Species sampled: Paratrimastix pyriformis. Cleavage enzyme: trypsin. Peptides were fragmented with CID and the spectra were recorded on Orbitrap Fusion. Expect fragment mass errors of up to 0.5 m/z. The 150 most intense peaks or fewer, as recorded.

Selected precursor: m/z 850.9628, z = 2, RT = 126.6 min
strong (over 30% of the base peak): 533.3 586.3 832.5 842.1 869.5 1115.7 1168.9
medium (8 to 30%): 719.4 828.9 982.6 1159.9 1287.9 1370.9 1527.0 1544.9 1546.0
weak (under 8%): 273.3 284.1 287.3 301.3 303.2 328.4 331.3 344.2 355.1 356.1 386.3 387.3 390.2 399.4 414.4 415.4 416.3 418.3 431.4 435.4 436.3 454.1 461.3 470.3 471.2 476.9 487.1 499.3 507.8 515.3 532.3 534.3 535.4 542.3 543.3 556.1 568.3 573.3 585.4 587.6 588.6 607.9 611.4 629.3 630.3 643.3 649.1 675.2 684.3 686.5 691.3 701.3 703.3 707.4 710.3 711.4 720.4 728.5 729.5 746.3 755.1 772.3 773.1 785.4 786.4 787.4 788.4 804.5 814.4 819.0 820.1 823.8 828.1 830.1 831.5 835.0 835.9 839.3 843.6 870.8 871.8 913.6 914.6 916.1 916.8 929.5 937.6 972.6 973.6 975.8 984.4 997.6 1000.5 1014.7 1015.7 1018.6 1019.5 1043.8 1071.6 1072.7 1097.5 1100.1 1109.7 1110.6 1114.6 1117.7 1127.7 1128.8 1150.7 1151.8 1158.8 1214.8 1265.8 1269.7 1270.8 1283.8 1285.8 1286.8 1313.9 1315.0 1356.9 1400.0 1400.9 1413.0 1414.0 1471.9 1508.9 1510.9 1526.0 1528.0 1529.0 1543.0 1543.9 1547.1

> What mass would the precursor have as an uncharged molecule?
Evaluating 2 × (m/z − 1.00728) gives 1699.911 Da.

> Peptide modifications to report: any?
Yes. Modification entry: a TMT 6/10/11-plex tag on the N-terminus.

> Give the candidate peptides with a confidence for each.
(+229.16)-TSDWLPADVAAGLR
Confidence: firm, 99%

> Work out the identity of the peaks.
331.3	b1
390.2	a2
418.3	b2
515.3	b3-H2O
533.3	b3
534.3	b3 13C
586.3	y6
719.4	b4
720.4	b4 13C
804.5	a5
814.4	b5-H2O
832.5	b5
842.1	parent-H2O++
869.5	y9
982.6	y10
1000.5	b7
1115.7	b8
1168.9	y11
1214.8	b9
1283.8	y12
1285.8	b10
1286.8	b10 13C
1356.9	b11
1370.9	y13
1527.0	b13
1528.0	b13 13C

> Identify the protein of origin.
U-box domain-containing protein (PAPYR_4097, A0ABQ8UQ88), residues 358 to 371.

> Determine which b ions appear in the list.
b1, b2, b3, b4, b5, b7, b8, b9, b10, b11 and b13.